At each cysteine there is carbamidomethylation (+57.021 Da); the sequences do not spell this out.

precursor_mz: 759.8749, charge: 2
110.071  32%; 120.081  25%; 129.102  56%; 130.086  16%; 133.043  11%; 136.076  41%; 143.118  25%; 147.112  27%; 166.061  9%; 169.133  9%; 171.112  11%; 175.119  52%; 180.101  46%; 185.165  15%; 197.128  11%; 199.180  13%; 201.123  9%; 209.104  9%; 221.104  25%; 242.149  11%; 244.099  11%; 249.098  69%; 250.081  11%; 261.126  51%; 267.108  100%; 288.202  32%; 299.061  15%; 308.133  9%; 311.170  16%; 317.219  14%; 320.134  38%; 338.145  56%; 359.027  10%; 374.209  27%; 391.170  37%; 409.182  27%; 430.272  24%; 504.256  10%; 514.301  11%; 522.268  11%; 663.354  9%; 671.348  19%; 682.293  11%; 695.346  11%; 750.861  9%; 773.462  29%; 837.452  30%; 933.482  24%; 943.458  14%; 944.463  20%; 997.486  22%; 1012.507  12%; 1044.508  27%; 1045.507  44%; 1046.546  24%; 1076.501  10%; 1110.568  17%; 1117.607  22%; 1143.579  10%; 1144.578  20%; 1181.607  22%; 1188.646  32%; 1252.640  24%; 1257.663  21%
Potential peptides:
1) EHAALCPM[Oxidation]YLGIK - 0.99
Modifications: oxidation on M8
Formula: C67H107N17O19S2
Monoisotopic mass: 1517.7371 Da
Intensity explained: 54%
Bond coverage: 8 of 12
Observed mass: 1517.735 Da
Residues the ladder does not order: P7-L10, G11-I12
Fragment ions:
110.071	immonium H
129.102	y1-H2O
130.086	y1-NH3
133.043	immonium C(cam)
136.076	immonium Y
143.118	LG-CO internal
147.112	y1
171.112	LG internal
209.104	HA internal
249.098	b2-H2O
267.108	b2
317.219	y3
320.134	b3-H2O
338.145	b3
391.170	b4-H2O
409.182	b4
504.256	b5-H2O
522.268	b5
663.354	y12-CH4SO²⁺
682.293	b6
695.346	y12²⁺
750.861	precursor-H2O²⁺
837.452	y7
933.482	y8-CH4SO
997.486	y8
1110.568	y9
1117.607	y10-CH4SO
1181.607	y10
1188.646	y11-CH4SO
1252.640	y11
Apparently also in the isolation window: LM[Oxidation]LVTGNTPGNDLR (2+), giving y1 175.119, b2 261.126, y2 288.202, b3 374.209, y6 671.348, y9 943.458, y10 1044.508, y11 1143.579

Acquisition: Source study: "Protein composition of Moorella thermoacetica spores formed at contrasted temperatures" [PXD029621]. The analysed material came from Moorella thermoacetica ATCC 39073. Sample details: strain: ATCC 39073; material: spores; treatment: sporulation at 55 °C; medium: meat liver agar; extract: total spore protein extract. Proteins were proteolysed with trypsin. Fragment spectra were generated by HCD and measured on Exactive Plus.